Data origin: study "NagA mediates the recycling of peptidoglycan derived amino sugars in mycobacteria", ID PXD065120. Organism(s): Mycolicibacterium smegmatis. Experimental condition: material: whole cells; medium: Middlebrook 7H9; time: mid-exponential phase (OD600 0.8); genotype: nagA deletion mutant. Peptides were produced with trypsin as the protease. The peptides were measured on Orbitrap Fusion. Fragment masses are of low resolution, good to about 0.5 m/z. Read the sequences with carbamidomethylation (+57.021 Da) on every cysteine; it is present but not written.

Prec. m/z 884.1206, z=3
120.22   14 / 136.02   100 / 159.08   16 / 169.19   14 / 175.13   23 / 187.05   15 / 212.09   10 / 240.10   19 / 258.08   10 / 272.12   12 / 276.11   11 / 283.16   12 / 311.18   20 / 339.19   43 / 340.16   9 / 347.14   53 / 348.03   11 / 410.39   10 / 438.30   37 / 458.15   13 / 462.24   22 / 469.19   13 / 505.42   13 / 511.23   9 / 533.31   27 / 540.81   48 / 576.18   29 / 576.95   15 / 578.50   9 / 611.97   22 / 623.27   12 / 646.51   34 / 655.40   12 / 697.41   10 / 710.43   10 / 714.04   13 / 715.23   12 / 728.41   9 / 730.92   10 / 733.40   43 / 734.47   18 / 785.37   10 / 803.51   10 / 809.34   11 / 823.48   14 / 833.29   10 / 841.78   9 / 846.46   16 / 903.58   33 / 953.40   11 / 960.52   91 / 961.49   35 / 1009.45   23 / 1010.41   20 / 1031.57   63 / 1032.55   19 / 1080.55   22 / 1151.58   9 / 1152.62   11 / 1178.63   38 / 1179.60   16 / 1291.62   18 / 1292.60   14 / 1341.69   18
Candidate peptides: {"PAAVVGQSLGEAAASYFAGGLSLADATR": "firm"}
Molecular formula: C116H184N32O39
Mass error: +0.0 ppm
Matched intensity: 73%
Observed mass: 2649.340 Da
Order taken from the database: P1-A2, G6-Q7, G10-E11, S22-L23
Peak labels: 120.22 -> F immonium | 136.02 -> Y immonium | 169.19 -> b2 | 175.13 -> y1 | 212.09 -> a3 | 240.10 -> b3 | 276.11 -> y2 | 311.18 -> a4 | 339.19 -> b4 | 347.14 -> y3 | 438.30 -> b5 | 462.24 -> y4 | 533.31 -> y5 | 540.81 -> b12 2+ | 611.97 -> b14 2+ | 623.27 -> b7 | 646.51 -> y6 or b15-H2O 2+ | 655.40 -> b15 2+ | 710.43 -> b8 | 733.40 -> y7 | 734.47 -> y7 isotope | 823.48 -> b9 | 846.46 -> y8 | 903.58 -> y9 | 960.52 -> y10 | 961.49 -> y10 isotope | 1009.45 -> b11 | 1031.57 -> y11 | 1032.55 -> y11 isotope | 1080.55 -> b12 | 1151.58 -> b13 | 1152.62 -> b25 2+ | 1178.63 -> y12 | 1179.60 -> y12 isotope | 1341.69 -> y13